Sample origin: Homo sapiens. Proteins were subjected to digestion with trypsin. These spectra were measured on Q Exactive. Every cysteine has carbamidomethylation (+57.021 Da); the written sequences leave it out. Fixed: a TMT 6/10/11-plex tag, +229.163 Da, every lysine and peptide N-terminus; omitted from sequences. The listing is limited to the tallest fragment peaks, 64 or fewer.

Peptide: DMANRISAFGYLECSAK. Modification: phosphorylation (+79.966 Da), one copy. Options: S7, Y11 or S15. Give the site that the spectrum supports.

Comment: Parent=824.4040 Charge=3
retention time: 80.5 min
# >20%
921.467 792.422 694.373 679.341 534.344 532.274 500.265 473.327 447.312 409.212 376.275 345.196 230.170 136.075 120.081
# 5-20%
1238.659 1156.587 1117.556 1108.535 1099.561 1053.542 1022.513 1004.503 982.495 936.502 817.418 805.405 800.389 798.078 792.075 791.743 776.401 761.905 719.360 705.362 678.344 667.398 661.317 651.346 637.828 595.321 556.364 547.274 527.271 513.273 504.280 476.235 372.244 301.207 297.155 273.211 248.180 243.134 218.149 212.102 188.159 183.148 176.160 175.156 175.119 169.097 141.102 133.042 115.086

The modified residue is S7: DMANRIS[Phospho]AFGYLECSAK. The ion evidence from y7 at 1099.561 and y8 at 1156.587 matches a modified S7 and not a modification on Y11. Checked against y3 at 534.344, y4 at 694.373 and y6 at 936.502: S7 fits, no fit for S15.

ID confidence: very high
Peak identities: {"120.081": "imm F", "133.042": "imm C(cam)", "136.075": "imm Y", "230.170": "intact tag", "243.134": "internal LE", "345.196": "b1", "376.275": "y1", "409.212": "b5++", "447.312": "y2", "476.235": "b2", "500.265": "b7-H3PO4++", "534.344": "y3", "547.274": "b3", "637.828": "b10-H3PO4++", "661.317": "b4", "679.341": "y10-NH3++", "694.373": "y4", "719.360": "b11-H3PO4++", "791.743": "parent-H3PO4+++", "792.075": "parent-H3PO4+++ iso1", "800.389": "b5-NH3", "805.405": "y5-H2O", "817.418": "b5", "936.502": "y6", "1099.561": "y7", "1156.587": "y8"}